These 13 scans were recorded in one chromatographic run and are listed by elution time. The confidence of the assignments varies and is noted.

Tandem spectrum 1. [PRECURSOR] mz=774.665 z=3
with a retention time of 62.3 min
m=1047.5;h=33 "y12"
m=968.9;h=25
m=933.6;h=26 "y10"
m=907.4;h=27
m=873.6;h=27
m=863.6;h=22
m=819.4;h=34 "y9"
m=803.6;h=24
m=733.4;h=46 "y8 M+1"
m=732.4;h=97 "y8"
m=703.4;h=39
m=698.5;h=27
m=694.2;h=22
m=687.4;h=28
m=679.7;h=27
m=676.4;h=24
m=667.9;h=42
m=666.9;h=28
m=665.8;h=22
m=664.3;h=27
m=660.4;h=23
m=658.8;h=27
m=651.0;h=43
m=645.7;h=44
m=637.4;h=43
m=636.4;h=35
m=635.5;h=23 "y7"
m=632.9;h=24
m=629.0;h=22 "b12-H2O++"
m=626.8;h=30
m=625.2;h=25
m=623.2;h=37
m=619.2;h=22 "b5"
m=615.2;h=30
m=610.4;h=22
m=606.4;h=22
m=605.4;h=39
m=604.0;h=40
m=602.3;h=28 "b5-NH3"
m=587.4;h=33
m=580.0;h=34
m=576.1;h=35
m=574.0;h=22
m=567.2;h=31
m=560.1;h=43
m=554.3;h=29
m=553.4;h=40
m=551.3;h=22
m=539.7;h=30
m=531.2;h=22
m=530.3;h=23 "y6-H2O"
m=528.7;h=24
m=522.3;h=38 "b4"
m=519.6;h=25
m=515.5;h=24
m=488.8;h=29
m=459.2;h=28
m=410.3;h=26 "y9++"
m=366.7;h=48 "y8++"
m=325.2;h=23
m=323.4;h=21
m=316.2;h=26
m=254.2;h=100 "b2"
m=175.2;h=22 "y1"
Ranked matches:
1. RPTS[Phospho]PS[Phospho]ISGSGSGGNSPSSSAGAR as its M+1 isotope [20%]
2. RPTS[Phospho]PSISGSGS[Phospho]GGNSPSSSAGAR as its M+1 isotope [15%]
3. RPTS[Phospho]PSIS[Phospho]GSGSGGNSPSSSAGAR as its M+1 isotope [10%]
4. RPT[Phospho]S[Phospho]PSISGSGSGGNSPSSSAGAR as its M+1 isotope [5%]
5. none of these [50%]
The fragments leave the site open.

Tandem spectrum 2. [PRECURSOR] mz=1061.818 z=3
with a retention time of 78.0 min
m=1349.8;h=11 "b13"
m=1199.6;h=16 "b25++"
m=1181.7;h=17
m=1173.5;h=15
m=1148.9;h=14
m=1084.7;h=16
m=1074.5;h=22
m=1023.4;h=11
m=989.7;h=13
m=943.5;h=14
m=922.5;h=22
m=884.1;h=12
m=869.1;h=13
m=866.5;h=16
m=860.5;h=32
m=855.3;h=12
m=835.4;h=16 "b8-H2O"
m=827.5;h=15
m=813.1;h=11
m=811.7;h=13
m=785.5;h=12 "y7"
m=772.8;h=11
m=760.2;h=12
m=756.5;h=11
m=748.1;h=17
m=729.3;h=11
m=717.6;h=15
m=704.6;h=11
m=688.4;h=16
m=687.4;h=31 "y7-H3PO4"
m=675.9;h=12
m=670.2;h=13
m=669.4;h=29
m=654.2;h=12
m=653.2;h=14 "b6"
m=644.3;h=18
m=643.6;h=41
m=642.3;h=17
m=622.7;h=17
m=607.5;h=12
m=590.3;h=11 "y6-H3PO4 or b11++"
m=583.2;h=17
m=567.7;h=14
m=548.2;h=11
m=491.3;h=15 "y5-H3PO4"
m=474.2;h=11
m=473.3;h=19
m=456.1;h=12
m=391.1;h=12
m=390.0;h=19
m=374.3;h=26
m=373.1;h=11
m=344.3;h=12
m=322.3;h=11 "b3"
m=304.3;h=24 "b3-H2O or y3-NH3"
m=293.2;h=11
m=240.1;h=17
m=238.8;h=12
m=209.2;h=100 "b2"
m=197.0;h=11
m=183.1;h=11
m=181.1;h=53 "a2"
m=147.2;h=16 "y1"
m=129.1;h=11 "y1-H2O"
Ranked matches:
1. HALSEDSISHTGNGSSSSPSSASLTPVTS[Phospho]SSK as its M+1 isotope [45%]
2. HALSEDSISHTGNGSSSSPSSASLTPVTSS[Phospho]SK as its M+1 isotope [15%]
3. HALSEDSISHTGNGSSSSPSSASLTPVTSSS[Phospho]K as its M+1 isotope [15%]
4. HALSEDSISHTGNGSSSSPSSASLTPVT[Phospho]SSSK as its M+1 isotope [10%]
5. none of these [15%]
The fragments leave the site open.
Organism: Saccharomyces cerevisiae

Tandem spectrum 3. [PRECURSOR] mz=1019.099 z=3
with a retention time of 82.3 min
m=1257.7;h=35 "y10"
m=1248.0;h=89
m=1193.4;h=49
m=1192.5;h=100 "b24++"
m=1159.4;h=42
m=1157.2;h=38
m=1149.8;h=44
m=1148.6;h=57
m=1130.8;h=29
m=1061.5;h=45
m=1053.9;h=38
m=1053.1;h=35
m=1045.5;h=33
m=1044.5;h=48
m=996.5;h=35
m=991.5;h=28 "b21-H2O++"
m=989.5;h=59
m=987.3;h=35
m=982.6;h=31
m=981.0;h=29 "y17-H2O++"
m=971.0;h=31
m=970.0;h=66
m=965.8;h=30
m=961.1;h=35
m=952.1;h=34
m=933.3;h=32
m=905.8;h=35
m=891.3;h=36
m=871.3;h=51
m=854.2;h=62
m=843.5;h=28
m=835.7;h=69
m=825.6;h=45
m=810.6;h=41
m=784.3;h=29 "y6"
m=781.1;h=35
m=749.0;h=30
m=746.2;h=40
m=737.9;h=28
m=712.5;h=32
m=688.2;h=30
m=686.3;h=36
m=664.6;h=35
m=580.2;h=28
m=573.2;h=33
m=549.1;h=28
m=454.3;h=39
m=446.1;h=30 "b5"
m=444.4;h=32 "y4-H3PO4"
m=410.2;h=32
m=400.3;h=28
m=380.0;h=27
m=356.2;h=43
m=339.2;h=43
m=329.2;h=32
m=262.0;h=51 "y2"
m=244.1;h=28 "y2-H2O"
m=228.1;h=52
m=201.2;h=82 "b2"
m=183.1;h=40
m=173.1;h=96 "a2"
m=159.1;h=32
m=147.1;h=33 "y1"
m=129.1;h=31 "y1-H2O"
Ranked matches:
1. SLSSAQSSSSGPSSSSEEDDSRDIES[Phospho]LDK as its M+1 isotope [90%]
2. SLSSAQSSSSGPSSSSEEDDS[Phospho]RDIESLDK as its M+1 isotope [5%]
The fragments leave the site open.
Theoretical neutral mass: 3053.2470 Da
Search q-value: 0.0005
Organism: Saccharomyces cerevisiae

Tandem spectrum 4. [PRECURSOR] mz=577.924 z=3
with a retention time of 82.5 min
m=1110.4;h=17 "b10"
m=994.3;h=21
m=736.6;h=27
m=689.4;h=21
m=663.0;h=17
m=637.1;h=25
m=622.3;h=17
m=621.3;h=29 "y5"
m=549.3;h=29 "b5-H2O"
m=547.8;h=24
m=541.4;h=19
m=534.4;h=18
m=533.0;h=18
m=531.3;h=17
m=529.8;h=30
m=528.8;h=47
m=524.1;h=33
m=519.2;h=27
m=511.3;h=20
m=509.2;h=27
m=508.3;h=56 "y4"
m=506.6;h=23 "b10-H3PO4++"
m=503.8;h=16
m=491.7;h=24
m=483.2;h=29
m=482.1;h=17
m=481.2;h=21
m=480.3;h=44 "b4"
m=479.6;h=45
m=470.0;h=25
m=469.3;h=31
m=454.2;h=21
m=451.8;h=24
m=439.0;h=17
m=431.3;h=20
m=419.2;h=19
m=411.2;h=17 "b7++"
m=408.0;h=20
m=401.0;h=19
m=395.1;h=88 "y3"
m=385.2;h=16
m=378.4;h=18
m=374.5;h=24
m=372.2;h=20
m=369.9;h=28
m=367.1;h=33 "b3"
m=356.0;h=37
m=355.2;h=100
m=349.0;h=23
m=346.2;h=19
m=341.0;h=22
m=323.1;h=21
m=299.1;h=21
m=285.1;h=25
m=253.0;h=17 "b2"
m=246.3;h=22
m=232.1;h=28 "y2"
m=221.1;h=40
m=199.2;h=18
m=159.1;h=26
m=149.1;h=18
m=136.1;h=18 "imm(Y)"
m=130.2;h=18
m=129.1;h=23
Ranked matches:
1. HDNLSSS[Phospho]SSDIIYGR as its M+1 isotope [30%]
2. HDNLSS[Phospho]SSSDIIYGR as its M+1 isotope [25%]
3. HDNLS[Phospho]SSSSDIIYGR as its M+1 isotope [15%]
4. HDNLSSSS[Phospho]SDIIYGR as its M+1 isotope [15%]
5. none of these [15%]
The fragments leave the site open.
Organism: Saccharomyces cerevisiae

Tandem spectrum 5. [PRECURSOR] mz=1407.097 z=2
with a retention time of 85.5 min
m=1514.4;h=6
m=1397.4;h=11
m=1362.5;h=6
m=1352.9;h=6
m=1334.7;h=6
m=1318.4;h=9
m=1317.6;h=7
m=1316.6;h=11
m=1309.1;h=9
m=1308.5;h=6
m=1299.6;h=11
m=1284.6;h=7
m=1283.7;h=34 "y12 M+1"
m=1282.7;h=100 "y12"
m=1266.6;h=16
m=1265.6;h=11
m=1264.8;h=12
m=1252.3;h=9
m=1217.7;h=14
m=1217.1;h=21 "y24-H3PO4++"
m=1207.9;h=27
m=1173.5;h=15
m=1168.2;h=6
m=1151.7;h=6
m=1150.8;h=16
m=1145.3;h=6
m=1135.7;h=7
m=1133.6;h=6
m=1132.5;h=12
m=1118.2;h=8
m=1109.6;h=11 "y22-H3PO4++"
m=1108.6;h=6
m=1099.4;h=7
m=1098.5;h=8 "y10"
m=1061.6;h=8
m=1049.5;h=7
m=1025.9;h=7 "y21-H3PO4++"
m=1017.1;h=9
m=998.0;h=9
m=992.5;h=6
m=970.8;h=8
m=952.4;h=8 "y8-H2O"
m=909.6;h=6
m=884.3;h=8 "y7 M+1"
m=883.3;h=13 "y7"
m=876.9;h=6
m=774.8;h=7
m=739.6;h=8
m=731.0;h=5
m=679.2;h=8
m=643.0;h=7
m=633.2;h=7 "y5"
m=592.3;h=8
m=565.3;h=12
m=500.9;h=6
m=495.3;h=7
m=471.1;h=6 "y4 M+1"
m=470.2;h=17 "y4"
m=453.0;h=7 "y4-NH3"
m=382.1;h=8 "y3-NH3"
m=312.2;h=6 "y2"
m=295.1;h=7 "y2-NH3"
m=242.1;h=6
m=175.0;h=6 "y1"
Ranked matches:
1. LAPTNS[Phospho]GGS[Phospho]GGKLDDPSGASSYYASHR as its M+1 isotope [30%]
2. LAPT[Phospho]NSGGS[Phospho]GGKLDDPSGASSYYASHR as its M+1 isotope [20%]
3. LAPTNS[Phospho]GGSGGKLDDPS[Phospho]GASSYYASHR as its M+1 isotope [15%]
4. LAPT[Phospho]NSGGSGGKLDDPS[Phospho]GASSYYASHR as its M+1 isotope [10%]
5. none of these [25%]
The fragments leave the site open.

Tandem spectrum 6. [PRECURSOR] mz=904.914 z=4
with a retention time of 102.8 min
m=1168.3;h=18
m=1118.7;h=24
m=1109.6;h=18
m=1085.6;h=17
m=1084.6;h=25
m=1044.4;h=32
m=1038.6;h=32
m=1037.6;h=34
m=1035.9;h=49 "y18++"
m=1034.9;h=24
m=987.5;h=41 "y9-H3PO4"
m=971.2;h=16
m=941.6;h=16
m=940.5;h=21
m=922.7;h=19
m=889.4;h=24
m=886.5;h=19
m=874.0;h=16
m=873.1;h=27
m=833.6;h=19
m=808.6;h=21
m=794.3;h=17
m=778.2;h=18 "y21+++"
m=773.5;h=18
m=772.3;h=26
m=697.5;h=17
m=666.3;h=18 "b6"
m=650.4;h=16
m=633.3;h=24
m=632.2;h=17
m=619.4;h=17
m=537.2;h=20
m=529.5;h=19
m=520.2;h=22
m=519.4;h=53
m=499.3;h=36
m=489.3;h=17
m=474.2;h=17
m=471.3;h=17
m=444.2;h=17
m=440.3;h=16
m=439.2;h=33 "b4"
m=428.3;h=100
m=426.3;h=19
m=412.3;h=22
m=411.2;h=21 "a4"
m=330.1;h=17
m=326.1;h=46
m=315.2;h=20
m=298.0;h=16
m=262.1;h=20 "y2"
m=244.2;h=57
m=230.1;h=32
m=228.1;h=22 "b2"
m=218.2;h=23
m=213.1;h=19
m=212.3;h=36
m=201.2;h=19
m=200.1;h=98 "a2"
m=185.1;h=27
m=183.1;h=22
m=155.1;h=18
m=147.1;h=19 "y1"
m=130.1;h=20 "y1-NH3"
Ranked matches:
1. NLPNNISTTGGNTFGGLNETENTSPNPARSS[Phospho]MDK as its M+1 isotope [30%]
2. NLPNNISTTGGNTFGGLNETENTSPNPARS[Phospho]SMDK as its M+1 isotope [25%]
3. NLPNNISTTGGNTFGGLNETENTS[Phospho]PNPARSSMDK as its M+1 isotope [20%]
4. NLPNNISTTGGNTFGGLNET[Phospho]ENTSPNPARSSMDK as its M+1 isotope [5%]
5. none of these [20%]
The fragments leave the site open.
Organism: Saccharomyces cerevisiae

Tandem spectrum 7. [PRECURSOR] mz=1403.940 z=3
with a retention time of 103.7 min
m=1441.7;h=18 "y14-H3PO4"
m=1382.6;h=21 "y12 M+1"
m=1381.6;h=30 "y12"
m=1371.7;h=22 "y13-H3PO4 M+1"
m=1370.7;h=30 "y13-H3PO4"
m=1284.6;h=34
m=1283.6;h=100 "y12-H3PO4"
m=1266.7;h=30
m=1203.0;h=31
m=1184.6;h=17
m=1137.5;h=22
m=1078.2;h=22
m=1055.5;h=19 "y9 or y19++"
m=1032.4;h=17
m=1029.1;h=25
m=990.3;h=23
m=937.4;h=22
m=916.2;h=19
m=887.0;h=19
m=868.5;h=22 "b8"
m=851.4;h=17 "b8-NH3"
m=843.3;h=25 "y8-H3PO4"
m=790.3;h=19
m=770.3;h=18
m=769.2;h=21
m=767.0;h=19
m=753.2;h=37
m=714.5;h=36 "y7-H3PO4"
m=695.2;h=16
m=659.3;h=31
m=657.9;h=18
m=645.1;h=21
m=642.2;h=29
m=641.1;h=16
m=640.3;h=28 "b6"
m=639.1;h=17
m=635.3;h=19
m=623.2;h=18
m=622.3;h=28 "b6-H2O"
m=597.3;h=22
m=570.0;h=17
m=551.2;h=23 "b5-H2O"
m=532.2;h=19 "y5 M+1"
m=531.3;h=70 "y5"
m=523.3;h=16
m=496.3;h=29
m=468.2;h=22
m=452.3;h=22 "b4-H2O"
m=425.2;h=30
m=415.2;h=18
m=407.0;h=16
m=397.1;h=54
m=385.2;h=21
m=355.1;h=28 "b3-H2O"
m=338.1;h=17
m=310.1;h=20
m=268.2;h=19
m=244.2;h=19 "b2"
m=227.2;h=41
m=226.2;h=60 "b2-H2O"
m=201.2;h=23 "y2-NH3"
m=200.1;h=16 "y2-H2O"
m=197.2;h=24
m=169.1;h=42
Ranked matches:
1. ENEPVAEVADENKMPEDTTDVEQVASPNDNES[Phospho]NPSEAK as its M+1 isotope [85%]
2. none of these [15%]
Theoretical neutral mass: 4207.7536 Da
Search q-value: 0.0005
Organism: Saccharomyces cerevisiae

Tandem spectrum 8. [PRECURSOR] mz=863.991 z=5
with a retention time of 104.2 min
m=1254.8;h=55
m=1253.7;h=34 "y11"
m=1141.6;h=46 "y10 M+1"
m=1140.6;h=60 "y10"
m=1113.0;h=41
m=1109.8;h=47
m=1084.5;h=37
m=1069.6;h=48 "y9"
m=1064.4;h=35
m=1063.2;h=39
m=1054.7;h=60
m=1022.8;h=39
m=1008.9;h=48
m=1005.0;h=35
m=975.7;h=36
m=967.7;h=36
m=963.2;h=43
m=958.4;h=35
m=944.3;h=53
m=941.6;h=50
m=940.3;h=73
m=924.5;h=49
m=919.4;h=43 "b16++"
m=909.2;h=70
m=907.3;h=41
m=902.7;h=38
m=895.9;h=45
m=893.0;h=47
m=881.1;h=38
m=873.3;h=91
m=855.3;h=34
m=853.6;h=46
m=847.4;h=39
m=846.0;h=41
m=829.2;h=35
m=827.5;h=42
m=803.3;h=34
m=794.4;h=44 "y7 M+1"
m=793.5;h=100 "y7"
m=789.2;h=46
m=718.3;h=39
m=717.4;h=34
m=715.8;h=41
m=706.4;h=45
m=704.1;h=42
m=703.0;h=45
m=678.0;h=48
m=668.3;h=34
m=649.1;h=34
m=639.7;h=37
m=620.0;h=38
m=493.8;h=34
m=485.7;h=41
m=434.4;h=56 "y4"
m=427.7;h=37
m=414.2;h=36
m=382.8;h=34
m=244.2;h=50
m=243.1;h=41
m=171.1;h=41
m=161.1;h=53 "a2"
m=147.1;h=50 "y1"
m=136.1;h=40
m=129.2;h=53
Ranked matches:
1. STNQSNENDQS[Phospho]SLSQHNEKPGSAQFEHIAEFPFDSTVK as its M+1 isotope [15%]
2. STNQSNENDQSS[Phospho]LSQHNEKPGSAQFEHIAEFPFDSTVK as its M+1 isotope [15%]
3. STNQS[Phospho]NENDQSSLSQHNEKPGSAQFEHIAEFPFDSTVK as its M+1 isotope [15%]
4. ST[Phospho]NQSNENDQSSLSQHNEKPGSAQFEHIAEFPFDSTVK as its M+1 isotope [15%]
5. none of these [40%]
The fragments leave the site open.

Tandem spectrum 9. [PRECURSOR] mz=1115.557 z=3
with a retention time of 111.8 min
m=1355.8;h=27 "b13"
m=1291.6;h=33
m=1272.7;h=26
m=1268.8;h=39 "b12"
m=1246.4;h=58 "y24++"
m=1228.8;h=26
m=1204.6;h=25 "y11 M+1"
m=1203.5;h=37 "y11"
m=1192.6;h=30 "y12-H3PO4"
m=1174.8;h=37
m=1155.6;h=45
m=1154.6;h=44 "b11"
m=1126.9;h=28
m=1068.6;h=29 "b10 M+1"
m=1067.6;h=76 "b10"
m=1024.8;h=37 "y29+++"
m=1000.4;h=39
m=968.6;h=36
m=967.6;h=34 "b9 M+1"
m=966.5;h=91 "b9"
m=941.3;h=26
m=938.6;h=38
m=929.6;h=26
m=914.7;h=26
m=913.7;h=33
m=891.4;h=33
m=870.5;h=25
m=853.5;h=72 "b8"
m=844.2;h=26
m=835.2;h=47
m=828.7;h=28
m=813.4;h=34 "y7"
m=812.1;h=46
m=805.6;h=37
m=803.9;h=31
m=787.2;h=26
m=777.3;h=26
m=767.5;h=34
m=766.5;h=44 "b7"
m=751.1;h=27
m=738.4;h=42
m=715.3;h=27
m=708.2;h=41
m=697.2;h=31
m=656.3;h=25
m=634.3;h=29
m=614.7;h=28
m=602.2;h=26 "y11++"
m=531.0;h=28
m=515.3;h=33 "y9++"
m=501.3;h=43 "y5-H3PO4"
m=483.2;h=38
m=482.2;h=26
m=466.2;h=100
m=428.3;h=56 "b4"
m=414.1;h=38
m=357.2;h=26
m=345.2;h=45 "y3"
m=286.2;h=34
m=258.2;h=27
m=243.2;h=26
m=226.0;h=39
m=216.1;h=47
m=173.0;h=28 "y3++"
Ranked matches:
1. AVTRPQLSLTSNSNTDLALASSSTDTLSS[Phospho]PTK as its M+1 isotope [90%]
Theoretical neutral mass: 3342.6192 Da
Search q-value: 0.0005
Organism: Saccharomyces cerevisiae

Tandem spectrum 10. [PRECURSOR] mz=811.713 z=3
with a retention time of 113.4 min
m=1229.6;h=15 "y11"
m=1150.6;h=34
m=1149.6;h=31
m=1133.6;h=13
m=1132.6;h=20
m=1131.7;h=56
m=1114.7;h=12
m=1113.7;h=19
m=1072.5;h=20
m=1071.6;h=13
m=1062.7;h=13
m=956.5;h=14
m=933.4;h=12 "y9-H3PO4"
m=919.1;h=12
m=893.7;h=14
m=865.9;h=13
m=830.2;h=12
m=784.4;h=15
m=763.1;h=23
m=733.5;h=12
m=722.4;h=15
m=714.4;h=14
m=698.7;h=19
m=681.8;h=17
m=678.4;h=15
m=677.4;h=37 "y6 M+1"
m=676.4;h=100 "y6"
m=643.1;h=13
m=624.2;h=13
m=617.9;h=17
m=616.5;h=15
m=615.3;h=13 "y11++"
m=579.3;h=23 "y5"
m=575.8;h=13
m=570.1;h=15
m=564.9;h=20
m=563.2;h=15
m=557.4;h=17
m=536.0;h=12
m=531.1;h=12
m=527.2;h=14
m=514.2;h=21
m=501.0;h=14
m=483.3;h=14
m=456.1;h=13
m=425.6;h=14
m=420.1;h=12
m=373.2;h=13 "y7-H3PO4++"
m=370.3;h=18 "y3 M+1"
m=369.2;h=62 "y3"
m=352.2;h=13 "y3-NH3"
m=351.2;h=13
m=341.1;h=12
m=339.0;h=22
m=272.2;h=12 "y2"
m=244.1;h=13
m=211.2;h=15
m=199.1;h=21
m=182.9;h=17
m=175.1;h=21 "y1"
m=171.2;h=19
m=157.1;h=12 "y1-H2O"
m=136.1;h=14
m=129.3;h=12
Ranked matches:
1. GDNSSENEVSAIPTTSS[Phospho]PPLPPR as its M+1 isotope [40%]
2. GDNSSENEVSAIPTTS[Phospho]SPPLPPR as its M+1 isotope [20%]
3. GDNSSENEVSAIPTT[Phospho]SSPPLPPR as its M+1 isotope [15%]
4. none of these [25%]
The fragments leave the site open.

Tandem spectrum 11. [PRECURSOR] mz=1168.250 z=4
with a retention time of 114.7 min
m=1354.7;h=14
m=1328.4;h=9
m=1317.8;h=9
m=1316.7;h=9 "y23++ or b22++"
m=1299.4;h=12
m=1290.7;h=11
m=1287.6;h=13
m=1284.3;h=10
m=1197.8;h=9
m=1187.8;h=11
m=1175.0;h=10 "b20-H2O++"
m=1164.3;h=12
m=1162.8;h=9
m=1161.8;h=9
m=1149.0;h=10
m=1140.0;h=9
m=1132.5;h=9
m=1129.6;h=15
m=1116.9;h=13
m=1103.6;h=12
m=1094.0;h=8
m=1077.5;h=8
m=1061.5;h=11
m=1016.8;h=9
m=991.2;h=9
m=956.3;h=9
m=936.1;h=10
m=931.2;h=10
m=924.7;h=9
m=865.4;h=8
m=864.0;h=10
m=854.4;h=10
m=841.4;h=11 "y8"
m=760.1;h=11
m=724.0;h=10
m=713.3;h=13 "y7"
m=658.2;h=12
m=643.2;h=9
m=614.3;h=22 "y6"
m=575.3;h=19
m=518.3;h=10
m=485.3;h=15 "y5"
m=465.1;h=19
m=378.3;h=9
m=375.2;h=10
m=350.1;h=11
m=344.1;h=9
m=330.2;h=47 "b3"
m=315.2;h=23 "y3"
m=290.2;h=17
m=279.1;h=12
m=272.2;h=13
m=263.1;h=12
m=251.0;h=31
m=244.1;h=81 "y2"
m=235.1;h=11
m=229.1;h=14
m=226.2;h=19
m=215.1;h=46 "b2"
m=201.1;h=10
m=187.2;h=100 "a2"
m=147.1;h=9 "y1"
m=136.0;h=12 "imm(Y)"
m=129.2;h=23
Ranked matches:
1. TLDYADFADDS[Phospho]EEIKDEDVDHQTS[Phospho]DLENNNNDKVEGLAPK as its M+1 isotope [35%]
2. TLDYADFADDS[Phospho]EEIKDEDVDHQT[Phospho]SDLENNNNDKVEGLAPK as its M+1 isotope [20%]
3. TLDY[Phospho]ADFADDS[Phospho]EEIKDEDVDHQTSDLENNNNDKVEGLAPK as its M+1 isotope [15%]
4. TLDYADFADDSEEIKDEDVDHQT[Phospho]S[Phospho]DLENNNNDKVEGLAPK as its M+1 isotope [10%]
5. none of these [20%]
The fragments leave the site open.

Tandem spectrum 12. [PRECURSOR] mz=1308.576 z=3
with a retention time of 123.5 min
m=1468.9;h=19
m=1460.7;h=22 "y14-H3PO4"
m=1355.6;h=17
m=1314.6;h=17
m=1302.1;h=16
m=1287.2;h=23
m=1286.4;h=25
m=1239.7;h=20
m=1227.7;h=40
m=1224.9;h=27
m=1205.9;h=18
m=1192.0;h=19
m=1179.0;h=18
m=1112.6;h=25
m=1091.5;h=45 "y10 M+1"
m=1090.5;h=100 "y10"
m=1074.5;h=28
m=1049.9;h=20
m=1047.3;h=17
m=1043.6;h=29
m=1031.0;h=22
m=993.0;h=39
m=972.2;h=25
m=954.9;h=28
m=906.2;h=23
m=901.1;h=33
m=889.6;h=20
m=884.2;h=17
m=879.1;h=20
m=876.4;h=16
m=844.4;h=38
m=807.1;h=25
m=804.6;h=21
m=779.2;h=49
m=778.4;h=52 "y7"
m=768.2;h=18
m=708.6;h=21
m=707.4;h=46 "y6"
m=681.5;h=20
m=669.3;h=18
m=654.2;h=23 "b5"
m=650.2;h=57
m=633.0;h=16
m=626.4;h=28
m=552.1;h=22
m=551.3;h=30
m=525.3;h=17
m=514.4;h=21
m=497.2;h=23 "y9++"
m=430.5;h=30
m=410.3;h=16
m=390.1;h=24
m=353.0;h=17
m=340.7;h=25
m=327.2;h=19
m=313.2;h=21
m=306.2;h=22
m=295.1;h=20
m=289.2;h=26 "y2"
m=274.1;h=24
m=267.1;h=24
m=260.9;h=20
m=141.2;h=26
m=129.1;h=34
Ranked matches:
1. WTNDHPSS[Phospho]PSQYQYPSQPALSTS[Phospho]IPSQAPSFSNR as its M+1 isotope [15%]
2. WTNDHPSS[Phospho]PSQYQYPSQPALS[Phospho]TSIPSQAPSFSNR as its M+1 isotope [10%]
3. WTNDHPSS[Phospho]PSQYQYPSQPALST[Phospho]SIPSQAPSFSNR as its M+1 isotope [10%]
4. WTNDHPS[Phospho]SPSQYQYPSQPALSTS[Phospho]IPSQAPSFSNR as its M+1 isotope [5%]
5. none of these [60%]
The fragments leave the site open.

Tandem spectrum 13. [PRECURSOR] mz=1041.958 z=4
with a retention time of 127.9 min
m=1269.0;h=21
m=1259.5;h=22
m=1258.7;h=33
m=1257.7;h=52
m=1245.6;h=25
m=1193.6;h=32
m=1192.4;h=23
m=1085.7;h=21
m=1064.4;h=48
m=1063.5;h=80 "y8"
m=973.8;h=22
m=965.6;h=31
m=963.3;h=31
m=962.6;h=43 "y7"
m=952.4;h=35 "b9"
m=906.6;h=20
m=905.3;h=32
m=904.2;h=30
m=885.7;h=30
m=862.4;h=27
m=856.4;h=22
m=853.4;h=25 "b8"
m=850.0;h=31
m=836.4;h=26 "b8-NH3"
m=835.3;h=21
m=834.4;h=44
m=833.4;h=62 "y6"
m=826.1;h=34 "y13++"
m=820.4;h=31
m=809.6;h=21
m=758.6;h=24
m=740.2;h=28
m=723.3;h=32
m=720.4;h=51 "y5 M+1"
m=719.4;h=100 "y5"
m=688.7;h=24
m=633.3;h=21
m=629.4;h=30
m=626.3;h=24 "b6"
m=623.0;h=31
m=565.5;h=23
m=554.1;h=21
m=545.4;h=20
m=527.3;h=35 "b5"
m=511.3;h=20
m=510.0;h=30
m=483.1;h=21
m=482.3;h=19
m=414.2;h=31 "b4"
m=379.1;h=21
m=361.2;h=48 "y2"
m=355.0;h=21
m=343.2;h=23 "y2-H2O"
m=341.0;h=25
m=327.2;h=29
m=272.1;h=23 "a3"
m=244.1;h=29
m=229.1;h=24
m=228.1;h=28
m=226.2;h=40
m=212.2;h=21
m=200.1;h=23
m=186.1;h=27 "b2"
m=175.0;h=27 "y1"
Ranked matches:
1. NANNIVNIVSDAGANDTSNNETNN[Deamidated]GNDDNETENPNFWR [20%]
2. NANNIVNIVSDAGANDTSNNETNNGNDDNETENPN[Deamidated]FWR [20%]
3. NANNIVNIVSDAGANDTSNNETNNGNDDNETENPNFWR as its M+1 isotope [15%]
4. NANNIVNIVSDAGANDTSNNETNNGNDDNETEN[Deamidated]PNFWR [10%]
5. none of these [35%]

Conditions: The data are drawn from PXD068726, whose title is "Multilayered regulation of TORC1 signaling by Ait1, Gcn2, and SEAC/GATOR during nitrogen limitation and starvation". Sampled organism(s): Saccharomyces cerevisiae. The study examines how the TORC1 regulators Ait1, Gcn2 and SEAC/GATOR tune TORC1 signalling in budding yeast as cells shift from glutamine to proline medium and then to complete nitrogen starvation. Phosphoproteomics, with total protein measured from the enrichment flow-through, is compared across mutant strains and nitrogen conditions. Proteolytic enzyme: trypsin. Measurements were performed with Orbitrap Fusion Lumos as the instrument. MS2 resolution: low (0.5 m/z tolerance).